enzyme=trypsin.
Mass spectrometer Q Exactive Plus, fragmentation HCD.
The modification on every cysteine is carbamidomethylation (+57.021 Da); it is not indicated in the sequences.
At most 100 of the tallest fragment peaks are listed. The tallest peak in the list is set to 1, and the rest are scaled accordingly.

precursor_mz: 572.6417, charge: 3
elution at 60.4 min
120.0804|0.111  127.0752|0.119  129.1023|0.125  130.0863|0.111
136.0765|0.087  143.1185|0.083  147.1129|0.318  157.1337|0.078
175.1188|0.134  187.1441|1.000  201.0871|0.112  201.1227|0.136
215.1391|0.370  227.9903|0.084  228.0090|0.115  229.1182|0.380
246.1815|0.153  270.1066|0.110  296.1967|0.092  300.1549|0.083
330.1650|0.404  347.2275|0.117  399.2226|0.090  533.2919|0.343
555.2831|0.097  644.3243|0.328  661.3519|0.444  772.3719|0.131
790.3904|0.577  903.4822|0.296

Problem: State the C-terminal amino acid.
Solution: The residue is lysine (K).

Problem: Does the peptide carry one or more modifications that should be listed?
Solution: No.

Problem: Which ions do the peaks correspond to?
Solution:
y(1)+: 147.1129
y(2)+: 246.1815
y(3)+: 347.2275
y(5)+: 533.2919
y(6)+: 661.3519
y(7)+: 790.3904
y(8)+: 903.4822
b(2)+: 215.1391
b(3)+: 330.1650
y(1)-H2O+: 129.1023
y(1)-NH3+: 130.0863
y(6)-NH3+: 644.3243
a(2)+: 187.1441
internal AE: 201.0871
internal TV: 201.1227
internal LD: 229.1182
internal VAE: 300.1549
internal DLVA: 399.2226

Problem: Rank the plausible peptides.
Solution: TLDLVAEALEQGETVK - almost certain, 99%

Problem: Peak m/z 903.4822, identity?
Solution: At m/z 903.4822: y(8)+, corresponding to the last 8 residues (LEQGETVK), charge 1+.

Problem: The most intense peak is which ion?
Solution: That's a(2)+ at m/z 187.1441, in other words the first 2 residues (TL), charge 1+, minus CO.

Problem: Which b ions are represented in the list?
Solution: b2 and b3.

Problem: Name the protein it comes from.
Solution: Integration host factor subunit alpha (ihfA, B8H546), residues 33 to 48.